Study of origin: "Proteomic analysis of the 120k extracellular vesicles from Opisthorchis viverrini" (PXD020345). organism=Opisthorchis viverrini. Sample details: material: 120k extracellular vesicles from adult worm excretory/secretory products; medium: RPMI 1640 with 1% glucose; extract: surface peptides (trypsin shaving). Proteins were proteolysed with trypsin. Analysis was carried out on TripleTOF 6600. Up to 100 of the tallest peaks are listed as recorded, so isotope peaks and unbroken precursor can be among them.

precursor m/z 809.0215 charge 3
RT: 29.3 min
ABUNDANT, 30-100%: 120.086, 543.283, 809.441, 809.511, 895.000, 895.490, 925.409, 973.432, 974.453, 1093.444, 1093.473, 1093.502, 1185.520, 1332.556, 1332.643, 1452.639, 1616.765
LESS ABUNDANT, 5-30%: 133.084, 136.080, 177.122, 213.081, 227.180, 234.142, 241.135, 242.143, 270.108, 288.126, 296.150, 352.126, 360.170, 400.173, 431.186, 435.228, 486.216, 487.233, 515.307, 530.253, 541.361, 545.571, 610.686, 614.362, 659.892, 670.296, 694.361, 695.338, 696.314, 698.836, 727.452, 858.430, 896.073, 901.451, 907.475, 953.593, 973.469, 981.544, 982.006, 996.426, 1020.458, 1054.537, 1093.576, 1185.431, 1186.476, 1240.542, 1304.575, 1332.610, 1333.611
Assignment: REGTVWEDPDFPADDSSVGMSK
ID confidence: strong, 90%
Share of listed intensity explained: 28%
Backbone bonds with an ion: 8 of 21
Precursor neutral mass: 2424.043 Da
Assignments: y2 234.142; y6-NH3(2+) 296.150; b5 543.283; y7 695.338; y9 925.409; b8 973.432; y10 996.426; y11 1093.473; b10 1185.520; y12 1240.542; b11 1332.610; b11 isotope 1333.611; y14 1452.639